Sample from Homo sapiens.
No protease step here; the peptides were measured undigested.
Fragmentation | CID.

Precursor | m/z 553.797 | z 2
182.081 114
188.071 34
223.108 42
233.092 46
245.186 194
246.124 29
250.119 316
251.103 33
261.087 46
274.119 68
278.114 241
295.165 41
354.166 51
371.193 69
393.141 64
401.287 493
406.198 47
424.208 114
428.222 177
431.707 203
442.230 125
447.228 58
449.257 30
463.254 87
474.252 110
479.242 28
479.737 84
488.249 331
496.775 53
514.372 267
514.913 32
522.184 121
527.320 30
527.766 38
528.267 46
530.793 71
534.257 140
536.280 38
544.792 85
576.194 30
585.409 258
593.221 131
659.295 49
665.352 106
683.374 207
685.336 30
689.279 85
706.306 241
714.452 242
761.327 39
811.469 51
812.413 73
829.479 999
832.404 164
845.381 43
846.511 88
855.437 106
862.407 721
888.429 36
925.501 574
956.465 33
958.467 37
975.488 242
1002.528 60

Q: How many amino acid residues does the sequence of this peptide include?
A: 9 residues in total.

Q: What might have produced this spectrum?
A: NYDEALRLL [secure]

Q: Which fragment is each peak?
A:
mz,ion
245.186,y2
250.119,a2
261.087,b2-NH3
278.114,b2
393.141,b3
401.287,y3
431.707,b7 2+
479.242,b8-H2O 2+
479.737,b8-NH3 2+
488.249,b8 2+
496.775,y8 2+
514.372,y4
522.184,b4
544.792,p-H2O 2+
576.194,b5-NH3
585.409,y5
593.221,b5
689.279,b6-NH3
706.306,b6
714.452,y6
811.469,y7-H2O
829.479,y7
845.381,b7-NH3
862.407,b7
958.467,b8-NH3
975.488,b8
Probable second peptide in the scan: AEQIIQEIY/2 at m/z 553.79, with y1 182.081, y2 295.165, y3 424.208, b4 442.230, y5 665.352, b6 683.374, b7 812.413, b8 925.501